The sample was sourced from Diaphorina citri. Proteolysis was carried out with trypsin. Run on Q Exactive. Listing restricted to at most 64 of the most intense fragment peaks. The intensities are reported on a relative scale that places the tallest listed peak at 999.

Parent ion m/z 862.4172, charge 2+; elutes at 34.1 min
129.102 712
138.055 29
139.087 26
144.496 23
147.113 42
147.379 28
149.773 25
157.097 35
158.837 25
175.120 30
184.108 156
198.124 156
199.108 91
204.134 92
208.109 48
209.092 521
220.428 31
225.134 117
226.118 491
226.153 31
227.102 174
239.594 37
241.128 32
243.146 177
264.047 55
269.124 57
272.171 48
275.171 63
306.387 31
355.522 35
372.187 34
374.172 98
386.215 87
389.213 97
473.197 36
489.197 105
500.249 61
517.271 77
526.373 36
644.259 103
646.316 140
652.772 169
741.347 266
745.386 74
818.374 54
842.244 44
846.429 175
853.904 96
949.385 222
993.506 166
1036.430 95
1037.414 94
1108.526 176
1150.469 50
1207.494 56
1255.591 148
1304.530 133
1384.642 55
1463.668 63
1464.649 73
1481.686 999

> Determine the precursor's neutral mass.
Take the m/z, subtract 1.00728, multiply what remains by 2, and you get 1722.820 Da.

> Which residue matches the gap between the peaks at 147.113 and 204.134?
gap=57.021; residue=glycine (G); residue mass=57.021

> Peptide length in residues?
The peptide is 15 residues long.

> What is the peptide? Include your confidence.
NKPEFDFTVEQNAGK (confidence 0.99)

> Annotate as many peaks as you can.
129.102 y1-H2O | 147.113 y1 | 199.108 int(PE-CO) | 204.134 y2 | 209.092 int(PE-H2O) | 225.134 b2-H2O | 226.118 b2-NH3 | 226.153 int(KP) | 227.102 int(PE) | 243.146 b2 | 275.171 y3 | 372.187 y4-NH3 | 374.172 int(PEF) | 389.213 y4 | 489.197 int(PEFD) | 500.249 y5-NH3 | 517.271 y5 | 646.316 y6 | 741.347 y13++ | 745.386 y7 | 846.429 y8 | 853.904 precursor-NH3++ | 993.506 y9 | 1108.526 y10 | 1255.591 y11 | 1384.642 y12 | 1463.668 y13-H2O | 1464.649 y13-NH3 | 1481.686 y13

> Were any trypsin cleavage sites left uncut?
No missed sites.

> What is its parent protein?
LOW QUALITY PROTEIN: apolipophorins-like (LOC103505251, A0A3Q0IJI9), residues 1611 to 1625.

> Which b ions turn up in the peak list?
b2.